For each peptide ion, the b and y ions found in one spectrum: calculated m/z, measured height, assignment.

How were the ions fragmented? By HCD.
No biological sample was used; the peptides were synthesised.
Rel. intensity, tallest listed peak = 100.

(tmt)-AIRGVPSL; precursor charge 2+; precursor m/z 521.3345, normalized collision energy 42
m/z = 132.1019 relInt = 10 annotation = y(1)
m/z = 219.1339 relInt = 39 annotation = y(2)
m/z = 301.2073 relInt = 47 annotation = b(1)
m/z = 314.2106 relInt = 55 annotation = b(4)^2
m/z = 316.1867 relInt = 100 annotation = y(3)
m/z = 363.7448 relInt = 29 annotation = b(5)^2
m/z = 412.2712 relInt = 27 annotation = b(6)^2
m/z = 414.2914 relInt = 35 annotation = b(2)
m/z = 455.7872 relInt = 29 annotation = b(7)^2
m/z = 570.3925 relInt = 10 annotation = b(3)
m/z = 627.4139 relInt = 10 annotation = b(4)
m/z = 628.3777 relInt = 12 annotation = y(6)
m/z = 726.4824 relInt = 10 annotation = b(5)
m/z = 741.4617 relInt = 8 annotation = y(7)

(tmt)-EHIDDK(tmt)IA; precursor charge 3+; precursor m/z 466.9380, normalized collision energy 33
m/z = 203.1390 relInt = 4 annotation = y(2)
m/z = 248.6395 relInt = 21 annotation = b(2)^2
m/z = 305.1815 relInt = 8 annotation = b(3)^2
m/z = 359.2128 relInt = 19 annotation = b(1)
m/z = 362.6950 relInt = 34 annotation = b(4)^2
m/z = 420.2085 relInt = 58 annotation = b(5)^2
m/z = 452.2711 relInt = 1 annotation = y(6)^2
m/z = 496.2717 relInt = 100 annotation = b(2)
m/z = 560.3969 relInt = 15 annotation = y(3)
m/z = 598.8374 relInt = 33 annotation = b(6)^2
m/z = 609.3558 relInt = 2 annotation = b(3)
m/z = 675.4238 relInt = 15 annotation = y(4)
m/z = 724.3827 relInt = 1 annotation = b(4)
m/z = 790.4508 relInt = 34 annotation = y(5)
m/z = 839.4097 relInt = 5 annotation = b(5)
m/z = 903.5349 relInt = 2 annotation = y(6)

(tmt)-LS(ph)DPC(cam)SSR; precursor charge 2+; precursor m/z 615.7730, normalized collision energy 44
m/z = 175.1190 relInt = 16 annotation = y(1)
m/z = 262.1510 relInt = 4 annotation = y(2)
m/z = 343.2543 relInt = 8 annotation = b(1)
m/z = 349.1830 relInt = 4 annotation = y(3)
m/z = 509.2137 relInt = 2 annotation = y(4)
m/z = 606.2664 relInt = 100 annotation = y(5)
m/z = 625.2796 relInt = 5 annotation = b(3)